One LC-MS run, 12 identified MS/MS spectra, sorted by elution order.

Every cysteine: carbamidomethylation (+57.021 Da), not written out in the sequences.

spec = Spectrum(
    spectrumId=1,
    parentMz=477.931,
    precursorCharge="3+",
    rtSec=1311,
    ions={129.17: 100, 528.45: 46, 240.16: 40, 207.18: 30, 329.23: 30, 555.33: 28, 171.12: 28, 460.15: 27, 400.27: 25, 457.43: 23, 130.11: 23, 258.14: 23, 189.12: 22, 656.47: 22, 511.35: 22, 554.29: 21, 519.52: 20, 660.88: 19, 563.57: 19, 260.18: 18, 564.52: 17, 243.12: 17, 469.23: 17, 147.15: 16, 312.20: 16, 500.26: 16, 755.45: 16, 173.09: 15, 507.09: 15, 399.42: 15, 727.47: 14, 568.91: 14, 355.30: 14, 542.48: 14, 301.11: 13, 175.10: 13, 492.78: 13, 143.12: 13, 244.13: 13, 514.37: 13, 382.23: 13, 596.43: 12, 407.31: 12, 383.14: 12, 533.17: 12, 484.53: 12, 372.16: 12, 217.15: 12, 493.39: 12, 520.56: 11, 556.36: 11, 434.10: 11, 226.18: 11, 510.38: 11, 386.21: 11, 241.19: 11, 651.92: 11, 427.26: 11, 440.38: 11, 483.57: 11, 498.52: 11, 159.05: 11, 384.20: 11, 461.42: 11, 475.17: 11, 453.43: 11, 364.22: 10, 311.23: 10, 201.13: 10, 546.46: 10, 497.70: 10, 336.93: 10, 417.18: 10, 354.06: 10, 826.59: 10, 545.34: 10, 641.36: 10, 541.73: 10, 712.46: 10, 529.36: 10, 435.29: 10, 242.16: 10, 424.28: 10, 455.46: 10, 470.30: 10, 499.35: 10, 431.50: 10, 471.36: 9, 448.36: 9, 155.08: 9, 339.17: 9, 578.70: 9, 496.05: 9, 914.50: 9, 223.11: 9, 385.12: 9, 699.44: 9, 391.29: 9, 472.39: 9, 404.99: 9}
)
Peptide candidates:
- KEAAQKVGTVAAATS (99%)
Annotation: b5 528.45, b2-H2O 240.16, y2 207.18, b3 329.23, b4 400.27, b9++ 457.43, b2 258.14, y2-H2O 189.12, b6 656.47, b5-NH3 511.35, y3-H2O 260.18, b3-NH3 312.20, b7 755.45, b10++ 507.09, b11++ 542.48, b5-H2O 510.38, b3-H2O 311.23, b5 M+1 529.36

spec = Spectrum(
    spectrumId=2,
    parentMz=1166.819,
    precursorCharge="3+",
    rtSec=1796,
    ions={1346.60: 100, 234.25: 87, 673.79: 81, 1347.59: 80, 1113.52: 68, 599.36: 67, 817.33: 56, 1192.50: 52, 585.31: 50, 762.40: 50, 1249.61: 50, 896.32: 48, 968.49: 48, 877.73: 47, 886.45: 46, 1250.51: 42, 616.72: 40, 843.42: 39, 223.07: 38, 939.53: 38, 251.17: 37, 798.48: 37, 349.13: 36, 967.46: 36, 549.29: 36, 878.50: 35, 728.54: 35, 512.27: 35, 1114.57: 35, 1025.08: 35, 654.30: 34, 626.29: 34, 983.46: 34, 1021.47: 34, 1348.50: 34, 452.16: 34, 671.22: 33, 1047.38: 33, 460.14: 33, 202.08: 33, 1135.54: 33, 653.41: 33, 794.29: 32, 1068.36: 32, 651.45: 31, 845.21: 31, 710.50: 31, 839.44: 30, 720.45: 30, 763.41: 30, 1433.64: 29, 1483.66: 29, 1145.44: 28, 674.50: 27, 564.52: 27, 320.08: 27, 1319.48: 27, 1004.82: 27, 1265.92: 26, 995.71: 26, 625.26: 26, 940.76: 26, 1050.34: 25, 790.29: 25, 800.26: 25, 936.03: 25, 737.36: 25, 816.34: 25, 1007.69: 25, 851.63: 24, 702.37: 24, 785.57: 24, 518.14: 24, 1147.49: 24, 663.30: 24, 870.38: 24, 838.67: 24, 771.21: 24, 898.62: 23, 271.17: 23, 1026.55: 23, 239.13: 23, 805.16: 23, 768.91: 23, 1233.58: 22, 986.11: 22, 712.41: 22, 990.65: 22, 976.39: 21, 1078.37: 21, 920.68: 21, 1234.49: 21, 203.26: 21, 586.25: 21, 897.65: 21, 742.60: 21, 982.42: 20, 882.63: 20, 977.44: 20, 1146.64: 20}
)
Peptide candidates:
- QKGYGHGQGSYSSYSNSYNSPGGGGGSDYSYDSK (99%)
Annotation: y14 1346.60, y2 234.25, y14 M+1 1347.59, y5 599.36, y12 1192.50, y6 762.40, y13 1249.61, y13 M+1 1250.51, y3 349.13, b7 728.54, y4 512.27, y9 1021.47, y11 1135.54, b6-H2O 653.41, y6 M+1 763.41, y15 1433.64, b16++ 851.63, b4++ or b2-H2O 239.13, b12-NH3 1233.58, b18++ 976.39, y10 1078.37, b12-NH3 M+1 1234.49, b10-H2O 982.42

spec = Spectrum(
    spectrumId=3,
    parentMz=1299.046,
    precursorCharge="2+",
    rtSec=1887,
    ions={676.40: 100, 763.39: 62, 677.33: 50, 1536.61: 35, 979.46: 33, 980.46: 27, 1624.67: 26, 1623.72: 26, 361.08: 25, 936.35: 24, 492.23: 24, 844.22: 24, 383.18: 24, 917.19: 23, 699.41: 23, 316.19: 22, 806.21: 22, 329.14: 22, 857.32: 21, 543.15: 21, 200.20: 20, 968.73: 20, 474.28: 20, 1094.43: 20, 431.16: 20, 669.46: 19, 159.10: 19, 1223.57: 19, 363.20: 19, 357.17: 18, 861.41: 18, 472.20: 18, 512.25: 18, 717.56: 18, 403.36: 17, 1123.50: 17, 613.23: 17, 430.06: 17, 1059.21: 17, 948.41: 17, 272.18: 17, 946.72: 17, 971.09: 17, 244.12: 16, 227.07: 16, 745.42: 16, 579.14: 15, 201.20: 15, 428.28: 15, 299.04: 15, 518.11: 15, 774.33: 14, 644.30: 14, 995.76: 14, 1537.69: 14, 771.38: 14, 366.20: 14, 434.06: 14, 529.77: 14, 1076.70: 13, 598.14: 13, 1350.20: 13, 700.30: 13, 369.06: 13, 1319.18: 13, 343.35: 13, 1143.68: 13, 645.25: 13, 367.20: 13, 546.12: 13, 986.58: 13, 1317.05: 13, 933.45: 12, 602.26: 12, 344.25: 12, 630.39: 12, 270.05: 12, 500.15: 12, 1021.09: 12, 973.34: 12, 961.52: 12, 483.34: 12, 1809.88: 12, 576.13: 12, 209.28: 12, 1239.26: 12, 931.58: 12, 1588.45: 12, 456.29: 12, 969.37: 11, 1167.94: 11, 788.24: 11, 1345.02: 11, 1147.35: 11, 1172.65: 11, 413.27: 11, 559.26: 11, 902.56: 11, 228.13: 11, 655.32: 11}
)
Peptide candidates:
- ASSDLDQASVSPSEEDSESPSESEK (99%)
Annotation: y6 676.40, y7 763.39, y6 M+1 677.33, y14 1536.61, y9 979.46, y15 M+1 1624.67, y15 1623.72, b4 361.08, y4 492.23, b7-H2O 699.41, b9-H2O 857.32, b5 474.28, y10 1094.43, b2 159.10, y11 1223.57, y3 363.20, y7-H2O 745.42, y14 M+1 1537.69, b8-NH3 771.38, y17 1809.88, b5-H2O 456.29, b8 788.24

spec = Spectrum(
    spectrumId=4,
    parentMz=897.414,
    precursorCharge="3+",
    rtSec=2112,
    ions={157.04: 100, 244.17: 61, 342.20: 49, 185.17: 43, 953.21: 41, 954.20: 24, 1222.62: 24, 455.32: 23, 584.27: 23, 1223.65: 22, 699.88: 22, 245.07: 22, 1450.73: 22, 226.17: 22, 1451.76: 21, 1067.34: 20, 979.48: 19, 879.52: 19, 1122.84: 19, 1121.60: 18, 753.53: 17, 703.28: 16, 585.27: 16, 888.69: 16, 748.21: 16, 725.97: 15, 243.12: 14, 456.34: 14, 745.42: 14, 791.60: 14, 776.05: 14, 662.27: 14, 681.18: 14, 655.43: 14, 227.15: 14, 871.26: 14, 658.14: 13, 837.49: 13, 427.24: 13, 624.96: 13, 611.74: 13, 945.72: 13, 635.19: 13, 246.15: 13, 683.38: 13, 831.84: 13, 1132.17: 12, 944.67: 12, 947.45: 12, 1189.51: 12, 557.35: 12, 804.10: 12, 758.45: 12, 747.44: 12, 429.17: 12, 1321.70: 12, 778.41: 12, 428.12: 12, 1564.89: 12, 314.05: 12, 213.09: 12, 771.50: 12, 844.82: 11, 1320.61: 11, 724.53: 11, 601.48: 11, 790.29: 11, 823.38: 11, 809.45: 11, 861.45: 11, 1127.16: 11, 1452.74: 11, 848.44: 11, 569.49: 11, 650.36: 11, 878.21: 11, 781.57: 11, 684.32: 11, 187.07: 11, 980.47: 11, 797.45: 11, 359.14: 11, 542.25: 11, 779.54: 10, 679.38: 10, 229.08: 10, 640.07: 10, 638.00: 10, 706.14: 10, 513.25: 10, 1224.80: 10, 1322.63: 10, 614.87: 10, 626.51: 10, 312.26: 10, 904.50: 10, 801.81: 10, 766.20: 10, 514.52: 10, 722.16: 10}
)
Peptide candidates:
- AIEDEGGNPDEIEVTSECNKKMPK (99%)
Annotation: a2 157.04, y2 244.17, b2 185.17, y16++ 953.21, y10 1222.62, y10 M+1 1223.65, y12 1450.73, y2-H2O 226.17, y12 M+1 1451.76, y19++ 1067.34, y9 1121.60, y12++ or b14-H2O++ 725.97, y6 745.42, b12-H2O++ or y10++ 611.74, b4 429.17, y11 1321.70, y11 M+1 1322.63, y15++ 904.50

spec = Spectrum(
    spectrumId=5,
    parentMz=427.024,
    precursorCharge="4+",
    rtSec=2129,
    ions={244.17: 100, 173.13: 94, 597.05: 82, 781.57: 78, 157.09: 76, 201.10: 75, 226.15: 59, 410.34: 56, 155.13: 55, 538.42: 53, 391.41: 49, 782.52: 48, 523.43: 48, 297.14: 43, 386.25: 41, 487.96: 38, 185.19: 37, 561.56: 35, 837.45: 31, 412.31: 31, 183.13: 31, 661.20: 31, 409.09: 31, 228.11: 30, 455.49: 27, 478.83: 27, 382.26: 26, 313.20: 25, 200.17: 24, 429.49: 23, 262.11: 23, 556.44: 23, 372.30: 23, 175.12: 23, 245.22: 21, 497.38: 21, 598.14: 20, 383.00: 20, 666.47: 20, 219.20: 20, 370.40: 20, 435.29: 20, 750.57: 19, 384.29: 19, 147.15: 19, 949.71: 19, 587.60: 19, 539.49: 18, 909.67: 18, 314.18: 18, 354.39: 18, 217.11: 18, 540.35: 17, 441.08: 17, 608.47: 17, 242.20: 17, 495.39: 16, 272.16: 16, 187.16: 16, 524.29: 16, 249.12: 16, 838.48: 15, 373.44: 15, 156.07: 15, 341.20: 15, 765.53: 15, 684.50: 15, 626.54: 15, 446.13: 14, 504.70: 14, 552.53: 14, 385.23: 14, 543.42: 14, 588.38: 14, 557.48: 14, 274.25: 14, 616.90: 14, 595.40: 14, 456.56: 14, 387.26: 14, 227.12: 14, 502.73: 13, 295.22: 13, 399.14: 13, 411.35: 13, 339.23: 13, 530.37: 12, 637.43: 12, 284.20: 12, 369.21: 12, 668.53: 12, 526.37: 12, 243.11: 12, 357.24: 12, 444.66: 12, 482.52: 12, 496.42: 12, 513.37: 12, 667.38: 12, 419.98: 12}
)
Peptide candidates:
- AEAIKALVKPQAIKPK (99%)
Annotation: y2 244.17, a2 173.13, y11++ 597.05, y7 781.57, b2 201.10, y2-H2O 226.15, y5-H2O 538.42, y7++ 391.41, y7 M+1 782.52, y10++ 561.56, b2-H2O 183.13, y12++ 661.20, y8++ 455.49, y5 556.44, y3 372.30, y1 147.15, y5-H2O M+1 539.49, y8 909.67, b3 272.16, y6 684.50, b5 513.37

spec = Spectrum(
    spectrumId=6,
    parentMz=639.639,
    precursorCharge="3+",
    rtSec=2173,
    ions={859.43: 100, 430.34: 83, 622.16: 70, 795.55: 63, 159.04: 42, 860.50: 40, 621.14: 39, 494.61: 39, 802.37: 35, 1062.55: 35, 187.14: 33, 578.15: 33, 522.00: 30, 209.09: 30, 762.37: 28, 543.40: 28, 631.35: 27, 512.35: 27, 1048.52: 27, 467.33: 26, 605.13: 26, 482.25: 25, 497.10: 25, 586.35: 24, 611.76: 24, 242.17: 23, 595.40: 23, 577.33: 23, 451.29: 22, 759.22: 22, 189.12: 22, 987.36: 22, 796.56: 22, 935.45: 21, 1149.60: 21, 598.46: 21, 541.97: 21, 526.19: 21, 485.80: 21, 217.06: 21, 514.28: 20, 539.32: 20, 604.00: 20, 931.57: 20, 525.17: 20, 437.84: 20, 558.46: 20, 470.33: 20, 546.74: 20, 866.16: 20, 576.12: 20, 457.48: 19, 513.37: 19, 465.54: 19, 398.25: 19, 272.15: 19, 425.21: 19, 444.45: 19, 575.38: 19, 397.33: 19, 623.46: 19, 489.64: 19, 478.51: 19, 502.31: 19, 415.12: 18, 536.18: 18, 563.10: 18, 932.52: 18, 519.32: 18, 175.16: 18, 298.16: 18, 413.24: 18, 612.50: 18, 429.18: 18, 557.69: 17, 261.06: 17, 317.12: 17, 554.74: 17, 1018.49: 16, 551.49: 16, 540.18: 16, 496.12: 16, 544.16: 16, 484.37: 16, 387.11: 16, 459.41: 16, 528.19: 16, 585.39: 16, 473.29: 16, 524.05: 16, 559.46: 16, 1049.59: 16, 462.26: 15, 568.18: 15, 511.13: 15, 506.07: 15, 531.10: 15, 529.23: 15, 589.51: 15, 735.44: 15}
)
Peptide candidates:
- GEEDDSLAIKPPQQM[Oxidation]SR (90%)
Annotation: y7 859.43, y7++ 430.34, a2 159.04, y7 M+1 860.50, y8++ 494.61, b2 187.14, b11++ 578.15, y6 762.37, y10++ 586.35, y15++ 866.16, y1 175.16, b3-H2O 298.16, b5-H2O 528.19

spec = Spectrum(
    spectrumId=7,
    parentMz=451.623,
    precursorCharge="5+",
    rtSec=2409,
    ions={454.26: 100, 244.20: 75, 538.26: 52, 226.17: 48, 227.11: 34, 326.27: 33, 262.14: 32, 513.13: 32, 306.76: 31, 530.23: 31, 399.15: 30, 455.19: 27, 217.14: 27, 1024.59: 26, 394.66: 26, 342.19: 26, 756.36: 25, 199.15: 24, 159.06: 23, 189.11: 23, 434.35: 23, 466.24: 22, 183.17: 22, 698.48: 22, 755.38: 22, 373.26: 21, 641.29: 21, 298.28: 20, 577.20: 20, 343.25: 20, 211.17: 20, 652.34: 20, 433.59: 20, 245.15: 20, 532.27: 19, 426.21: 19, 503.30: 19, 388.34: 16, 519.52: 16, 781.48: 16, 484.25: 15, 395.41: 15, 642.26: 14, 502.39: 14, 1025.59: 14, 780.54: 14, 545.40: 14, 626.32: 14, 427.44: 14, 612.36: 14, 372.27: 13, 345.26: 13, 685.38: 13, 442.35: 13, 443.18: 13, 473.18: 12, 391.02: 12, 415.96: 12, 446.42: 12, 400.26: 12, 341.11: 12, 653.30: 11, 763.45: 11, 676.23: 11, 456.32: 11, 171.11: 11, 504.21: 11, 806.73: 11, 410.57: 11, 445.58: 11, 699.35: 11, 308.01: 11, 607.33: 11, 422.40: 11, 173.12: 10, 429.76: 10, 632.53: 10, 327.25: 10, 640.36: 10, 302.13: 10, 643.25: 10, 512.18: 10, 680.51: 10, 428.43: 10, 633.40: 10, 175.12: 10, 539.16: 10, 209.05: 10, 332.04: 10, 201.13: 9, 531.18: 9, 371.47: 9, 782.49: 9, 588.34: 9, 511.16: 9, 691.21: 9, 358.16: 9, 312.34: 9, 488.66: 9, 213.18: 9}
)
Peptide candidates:
- MPEDGLSEDKKPFKCFTPK (99%)
Annotation: y2 244.20, y13+++ 538.26, y2-H2O 226.17, y8++ 513.13, b5 530.23, y8 1024.59, y11++ 698.48, y5 652.34, y8 M+1 1025.59, y6 780.54, y3 345.26, b4 473.18, y13++ 806.73, a2 201.13, b5 M+1 531.18, b3 358.16

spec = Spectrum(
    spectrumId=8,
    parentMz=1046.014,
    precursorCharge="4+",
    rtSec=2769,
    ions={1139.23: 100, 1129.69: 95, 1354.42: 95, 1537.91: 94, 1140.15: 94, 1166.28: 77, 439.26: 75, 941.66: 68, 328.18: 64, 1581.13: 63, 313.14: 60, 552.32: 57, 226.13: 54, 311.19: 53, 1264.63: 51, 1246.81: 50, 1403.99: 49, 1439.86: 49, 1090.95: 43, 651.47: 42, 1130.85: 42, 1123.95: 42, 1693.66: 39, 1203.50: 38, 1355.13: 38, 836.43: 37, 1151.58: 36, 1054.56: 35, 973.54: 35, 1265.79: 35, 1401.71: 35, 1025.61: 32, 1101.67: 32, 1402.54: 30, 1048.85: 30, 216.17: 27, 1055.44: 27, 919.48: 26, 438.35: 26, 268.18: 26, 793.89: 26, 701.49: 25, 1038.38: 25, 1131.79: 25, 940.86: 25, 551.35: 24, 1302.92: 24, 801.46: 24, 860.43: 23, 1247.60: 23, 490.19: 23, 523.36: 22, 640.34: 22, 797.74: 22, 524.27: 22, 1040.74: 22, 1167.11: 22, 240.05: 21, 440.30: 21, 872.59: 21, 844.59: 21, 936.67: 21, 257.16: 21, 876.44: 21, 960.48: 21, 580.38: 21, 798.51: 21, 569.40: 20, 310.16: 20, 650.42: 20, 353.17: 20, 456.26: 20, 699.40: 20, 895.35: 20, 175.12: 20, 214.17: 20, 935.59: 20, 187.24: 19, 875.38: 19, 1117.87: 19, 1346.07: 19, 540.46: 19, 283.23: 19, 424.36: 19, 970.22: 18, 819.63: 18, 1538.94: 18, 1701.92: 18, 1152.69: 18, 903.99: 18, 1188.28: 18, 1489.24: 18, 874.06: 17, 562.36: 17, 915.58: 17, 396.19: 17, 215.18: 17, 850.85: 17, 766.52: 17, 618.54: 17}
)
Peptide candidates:
- QAQQIVQPQSPVAVSQSKPGCFDNGKHYQINQQWER (98%)
Annotation: y18++ 1139.23, y22++ 1354.42, b3 328.18, y27++ 1581.13, b5-NH3 552.32, y9 1264.63, y20++ 1246.81, y23++ 1403.99, y29++ 1693.66, y19++ 1203.50, y27+++ 1054.56, y7 973.54, y9 M+1 1265.79, y10 1401.71, y26+++ 1025.61, y8 1101.67, y10 M+1 1402.54, y12++ 793.89, y10++ 701.49, b5-H2O or y8++ 551.35, y6 860.43, y3 490.19, a6 640.34, b8-NH3 876.44, b5 569.40, b6-H2O 650.42, b4 456.26, y1 175.12, b8-H2O 875.38, y4 618.54

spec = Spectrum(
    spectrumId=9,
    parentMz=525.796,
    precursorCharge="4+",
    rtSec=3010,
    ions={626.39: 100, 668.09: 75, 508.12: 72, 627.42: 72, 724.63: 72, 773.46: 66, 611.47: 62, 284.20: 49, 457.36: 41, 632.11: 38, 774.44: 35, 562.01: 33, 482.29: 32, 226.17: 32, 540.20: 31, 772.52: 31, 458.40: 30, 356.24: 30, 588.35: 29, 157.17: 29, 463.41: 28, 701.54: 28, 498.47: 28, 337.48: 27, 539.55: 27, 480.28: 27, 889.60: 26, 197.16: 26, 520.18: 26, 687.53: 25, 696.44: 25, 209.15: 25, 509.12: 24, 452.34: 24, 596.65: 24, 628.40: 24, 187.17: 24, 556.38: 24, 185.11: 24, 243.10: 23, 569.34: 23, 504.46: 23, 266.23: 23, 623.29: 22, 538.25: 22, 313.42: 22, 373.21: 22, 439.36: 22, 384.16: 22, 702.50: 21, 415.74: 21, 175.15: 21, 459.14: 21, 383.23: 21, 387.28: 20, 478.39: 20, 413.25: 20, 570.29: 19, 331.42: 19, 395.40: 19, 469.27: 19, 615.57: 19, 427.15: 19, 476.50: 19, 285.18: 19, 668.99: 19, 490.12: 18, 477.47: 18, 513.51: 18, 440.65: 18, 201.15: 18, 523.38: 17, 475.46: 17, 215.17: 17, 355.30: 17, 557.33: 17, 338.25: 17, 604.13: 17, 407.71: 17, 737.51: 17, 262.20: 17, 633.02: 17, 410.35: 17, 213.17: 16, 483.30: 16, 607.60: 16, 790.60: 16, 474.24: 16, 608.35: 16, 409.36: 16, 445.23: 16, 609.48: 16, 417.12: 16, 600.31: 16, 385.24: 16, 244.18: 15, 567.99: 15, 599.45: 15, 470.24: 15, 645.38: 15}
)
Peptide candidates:
- NKLTVAPFKGGTLFGGEVHK (99%)
Annotation: y6 626.39, b7 724.63, y7 773.46, y2 284.20, b4 457.36, y7 M+1 774.44, b2-NH3 226.17, b3 356.24, b5 556.38, y5 569.34, y2-H2O 266.23, b4-H2O 439.36, y3 383.23, y12++ 615.57, a2 215.17, y14++ 737.51

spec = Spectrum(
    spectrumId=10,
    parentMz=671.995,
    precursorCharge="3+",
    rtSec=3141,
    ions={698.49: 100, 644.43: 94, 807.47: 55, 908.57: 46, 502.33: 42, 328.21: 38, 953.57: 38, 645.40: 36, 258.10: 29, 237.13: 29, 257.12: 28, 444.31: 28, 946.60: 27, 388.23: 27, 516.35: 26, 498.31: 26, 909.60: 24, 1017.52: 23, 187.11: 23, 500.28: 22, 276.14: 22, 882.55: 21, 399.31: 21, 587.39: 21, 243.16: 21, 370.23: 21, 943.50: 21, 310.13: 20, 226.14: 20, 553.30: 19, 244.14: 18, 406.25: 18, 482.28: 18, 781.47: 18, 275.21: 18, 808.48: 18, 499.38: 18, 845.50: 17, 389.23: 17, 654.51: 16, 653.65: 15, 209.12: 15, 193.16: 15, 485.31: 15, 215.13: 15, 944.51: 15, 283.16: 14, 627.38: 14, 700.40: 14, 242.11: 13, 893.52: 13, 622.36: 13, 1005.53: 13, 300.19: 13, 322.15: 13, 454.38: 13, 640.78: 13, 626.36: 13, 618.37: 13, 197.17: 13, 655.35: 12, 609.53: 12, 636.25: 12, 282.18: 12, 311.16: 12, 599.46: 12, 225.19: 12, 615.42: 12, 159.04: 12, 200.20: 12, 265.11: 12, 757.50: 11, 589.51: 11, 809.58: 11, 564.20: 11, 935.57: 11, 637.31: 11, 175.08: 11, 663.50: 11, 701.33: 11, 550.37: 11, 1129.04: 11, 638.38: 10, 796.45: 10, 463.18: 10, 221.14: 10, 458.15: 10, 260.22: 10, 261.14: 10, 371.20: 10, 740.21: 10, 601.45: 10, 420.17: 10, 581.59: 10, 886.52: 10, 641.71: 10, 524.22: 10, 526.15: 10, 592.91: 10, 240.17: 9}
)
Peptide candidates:
- NKYFFGEGYTYGAQLQK (99%)
Annotation: y6 644.43, y7 807.47, y8 908.57, y6 M+1 645.40, y3 or b3-H2O 388.23, y4 516.35, y4-H2O 498.31, y8 M+1 909.60, y5 587.39, b2 243.16, b8 943.50, b2-NH3 226.14, b4 553.30, b3 406.25, y2 275.21, y7 M+1 808.48, a2 215.13, b8 M+1 944.51, y6-NH3 627.38, b5 700.40, y6-H2O 626.36, b2-H2O 225.19, b7 or y15++ 886.52

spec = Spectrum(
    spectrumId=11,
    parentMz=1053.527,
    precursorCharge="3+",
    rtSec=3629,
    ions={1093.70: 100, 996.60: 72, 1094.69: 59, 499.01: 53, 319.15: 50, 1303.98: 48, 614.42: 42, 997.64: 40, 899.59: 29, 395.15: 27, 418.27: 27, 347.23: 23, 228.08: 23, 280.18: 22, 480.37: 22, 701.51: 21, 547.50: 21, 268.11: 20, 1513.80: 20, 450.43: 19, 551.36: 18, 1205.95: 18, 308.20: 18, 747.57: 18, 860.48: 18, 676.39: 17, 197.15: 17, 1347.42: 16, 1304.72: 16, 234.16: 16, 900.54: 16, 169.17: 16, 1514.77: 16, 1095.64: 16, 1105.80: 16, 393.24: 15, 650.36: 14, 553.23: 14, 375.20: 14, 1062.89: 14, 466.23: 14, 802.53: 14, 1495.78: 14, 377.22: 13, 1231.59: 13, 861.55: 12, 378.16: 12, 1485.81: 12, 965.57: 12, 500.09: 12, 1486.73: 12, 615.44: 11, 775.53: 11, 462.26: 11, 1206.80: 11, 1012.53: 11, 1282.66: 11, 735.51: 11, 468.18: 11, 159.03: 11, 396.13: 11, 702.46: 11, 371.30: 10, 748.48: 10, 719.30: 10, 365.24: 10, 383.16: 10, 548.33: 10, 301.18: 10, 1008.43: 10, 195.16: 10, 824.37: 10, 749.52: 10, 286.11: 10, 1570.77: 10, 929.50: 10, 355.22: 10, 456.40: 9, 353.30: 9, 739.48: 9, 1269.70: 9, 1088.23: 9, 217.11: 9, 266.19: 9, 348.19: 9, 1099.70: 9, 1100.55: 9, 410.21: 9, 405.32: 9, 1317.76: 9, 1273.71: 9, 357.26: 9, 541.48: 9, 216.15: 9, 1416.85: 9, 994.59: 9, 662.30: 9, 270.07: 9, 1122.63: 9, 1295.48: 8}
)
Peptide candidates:
- SACFSPVSLSPRPCSPFSTPPPTSPVALSK (99%)
Annotation: y11 1093.70, y10 996.60, y11 M+1 1094.69, y10++ 499.01, b3 319.15, y25++ 1303.98, y6 614.42, y10 M+1 997.64, y9 899.59, y4 418.27, y3 347.23, y7 701.51, y11++ 547.50, y9++ 450.43, y23++ 1205.95, y26++ 1347.42, y2 234.16, y9 M+1 900.54, y21++ 1105.80, b6 650.36, b5 553.23, b4 466.23, y8 802.53, y6 M+1 615.44, b2 159.03, y7 M+1 702.46, y2-NH3 217.11, y2-H2O 216.15

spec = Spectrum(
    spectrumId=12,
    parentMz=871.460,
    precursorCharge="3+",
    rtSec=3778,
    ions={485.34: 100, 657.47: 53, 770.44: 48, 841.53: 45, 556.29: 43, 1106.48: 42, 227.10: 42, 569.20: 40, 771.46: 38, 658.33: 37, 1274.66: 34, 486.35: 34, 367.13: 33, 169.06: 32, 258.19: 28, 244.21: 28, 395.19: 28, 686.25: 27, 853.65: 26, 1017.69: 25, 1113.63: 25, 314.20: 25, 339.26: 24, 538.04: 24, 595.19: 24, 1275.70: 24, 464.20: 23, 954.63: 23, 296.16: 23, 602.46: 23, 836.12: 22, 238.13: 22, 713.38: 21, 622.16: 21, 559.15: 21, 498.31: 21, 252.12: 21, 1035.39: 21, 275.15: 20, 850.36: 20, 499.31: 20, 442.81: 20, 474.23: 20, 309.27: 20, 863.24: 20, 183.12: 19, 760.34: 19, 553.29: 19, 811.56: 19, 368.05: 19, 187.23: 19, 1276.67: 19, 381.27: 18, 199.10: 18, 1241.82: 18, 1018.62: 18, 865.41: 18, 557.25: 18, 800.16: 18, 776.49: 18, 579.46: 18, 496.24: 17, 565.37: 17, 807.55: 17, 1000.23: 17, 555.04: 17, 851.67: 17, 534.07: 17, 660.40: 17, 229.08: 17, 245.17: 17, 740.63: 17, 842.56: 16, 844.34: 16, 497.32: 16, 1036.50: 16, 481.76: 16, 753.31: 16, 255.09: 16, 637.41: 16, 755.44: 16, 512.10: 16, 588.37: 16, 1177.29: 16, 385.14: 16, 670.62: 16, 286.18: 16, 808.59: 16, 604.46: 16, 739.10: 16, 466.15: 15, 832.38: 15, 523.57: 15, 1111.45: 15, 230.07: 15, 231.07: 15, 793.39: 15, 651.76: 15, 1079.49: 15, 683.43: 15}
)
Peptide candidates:
- GPTAFTEM[Oxidation]LAAPAPESALAITAPIQK (99%)
Annotation: y4 485.34, y6 657.47, y7 770.44, y8 841.53, y5 556.29, b11 1106.48, b13 1274.66, y4 M+1 486.35, y2-NH3 258.19, b14++ or b7-H2O 686.25, b13 M+1 1275.70, y9 954.63, b10 1035.39, y2 275.15, b5 474.23, y12 1241.82, y5 M+1 557.25, y8 M+1 842.56, b10 M+1 1036.50

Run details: Sampled organism(s): Mus musculus. The study asks how the C-terminal domain of the transcriptional coactivator PGC-1α binds RNA and assembles protein complexes in muscle cells. Recombinant His-tagged PGC-1α CTD was used to pull down interacting proteins from C2C12 myotube nuclear extracts, with or without RNase treatment, against no-bait controls; TMT proteomics was also performed. Proteolysis was carried out with trypsin. Fragment tolerance: 0.5 m/z.